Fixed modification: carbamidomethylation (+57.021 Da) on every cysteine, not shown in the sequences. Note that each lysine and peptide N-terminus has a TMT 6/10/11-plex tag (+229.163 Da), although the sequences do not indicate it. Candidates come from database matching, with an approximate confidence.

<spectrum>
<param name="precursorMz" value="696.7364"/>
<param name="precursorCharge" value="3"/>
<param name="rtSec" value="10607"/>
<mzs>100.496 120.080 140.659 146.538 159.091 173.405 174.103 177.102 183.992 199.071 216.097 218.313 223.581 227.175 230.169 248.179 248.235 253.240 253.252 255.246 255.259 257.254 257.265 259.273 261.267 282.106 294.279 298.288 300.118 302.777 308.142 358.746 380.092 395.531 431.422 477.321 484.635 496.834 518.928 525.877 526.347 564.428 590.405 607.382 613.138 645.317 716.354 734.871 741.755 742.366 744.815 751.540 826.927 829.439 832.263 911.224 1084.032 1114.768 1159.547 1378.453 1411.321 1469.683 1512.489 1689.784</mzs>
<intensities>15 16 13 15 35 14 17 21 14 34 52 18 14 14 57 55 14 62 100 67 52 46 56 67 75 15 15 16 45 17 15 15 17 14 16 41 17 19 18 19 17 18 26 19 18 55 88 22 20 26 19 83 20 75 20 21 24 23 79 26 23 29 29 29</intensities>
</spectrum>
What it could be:
1. NWDALSENIIIITK (high)
Monoisotopic mass: 2087.2032 Da
Precursor error: -7.6 ppm
Intensity explained: 22%
Bonds covered: 6 of 13
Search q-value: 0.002
Source protein: 26S proteasome regulatory subunit N5 (MGAL_10B078090, A0A8B6BGE7)
Residues: 81-94
Protein's organism: Mytilus galloprovincialis
Measured neutral mass: 2087.187 Da
Order not fixed by the main ion series: N1-D3, S6-N8, T13-K14
Peak identities:
y2: 477.321
y3: 590.405
b3: 645.317
b4: 716.354
b5: 829.439
b8: 1159.547
imm. W: 159.091
cleaved tag: 230.169

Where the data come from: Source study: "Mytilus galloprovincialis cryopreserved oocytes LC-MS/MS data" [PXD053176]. This sample is of Mytilus galloprovincialis origin. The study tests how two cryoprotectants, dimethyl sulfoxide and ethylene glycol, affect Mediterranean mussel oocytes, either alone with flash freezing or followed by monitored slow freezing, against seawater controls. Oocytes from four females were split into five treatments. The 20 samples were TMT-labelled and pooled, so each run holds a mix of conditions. Conditions of this sample: material: oocytes; multiplexed conditions: seawater control, DMSO 1.5 M, ethylene glycol 1.5 M, each cryoprotectant with flash freezing or monitored slow freezing; fraction: 7. Digestion of the proteins employed trypsin. Tandem mass spectra were obtained on LTQ Orbitrap Elite.